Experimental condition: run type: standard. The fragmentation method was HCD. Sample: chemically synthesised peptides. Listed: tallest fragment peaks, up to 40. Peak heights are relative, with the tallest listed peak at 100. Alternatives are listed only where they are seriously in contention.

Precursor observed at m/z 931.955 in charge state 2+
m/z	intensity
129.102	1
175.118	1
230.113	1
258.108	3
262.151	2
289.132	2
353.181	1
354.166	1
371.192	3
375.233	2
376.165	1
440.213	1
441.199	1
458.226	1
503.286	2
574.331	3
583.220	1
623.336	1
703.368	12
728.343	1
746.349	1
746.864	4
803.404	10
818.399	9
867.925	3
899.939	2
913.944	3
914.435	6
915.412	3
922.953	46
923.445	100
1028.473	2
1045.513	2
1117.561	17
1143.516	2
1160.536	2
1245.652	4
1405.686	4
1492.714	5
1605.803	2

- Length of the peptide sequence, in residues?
  15 residues long.

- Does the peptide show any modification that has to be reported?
  Yes, this peptide carries carbamidomethylation on C5.

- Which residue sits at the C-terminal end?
  R = arginine.

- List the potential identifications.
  {"QELSC[+57.0215]KWIDEAQLSR": 0.99}

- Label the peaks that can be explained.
  y(1)+ = 175.118; a(2)+ = 230.113; b(2)+ = 258.108; y(2)+ = 262.151; internal C[+57.0215]K = 289.132; b(3)-H2O+ = 353.181; b(3)-NH3+ = 354.166; b(3)+ = 371.192; y(3)+ = 375.233; internal SC[+57.0215]K = 376.165; b(4)-H2O+ = 440.213; b(4)-NH3+ = 441.199; b(4)+ = 458.226; y(5)+ = 574.331; y(10)++ = 623.336; y(6)+ = 703.368; b(6)-H2O+ = 728.343; b(6)+ = 746.349; y(12)++ = 746.864; y(13)++ = 803.404; y(7)+ = 818.399; y(14)++ = 867.925; p-H2O++ = 922.953; p-NH3++ = 923.445; b(8)+ = 1045.513; y(9)+ = 1117.561; b(9)-NH3+ = 1143.516; b(9)+ = 1160.536; y(10)+ = 1245.652; y(11)+ = 1405.686; y(12)+ = 1492.714; y(13)+ = 1605.803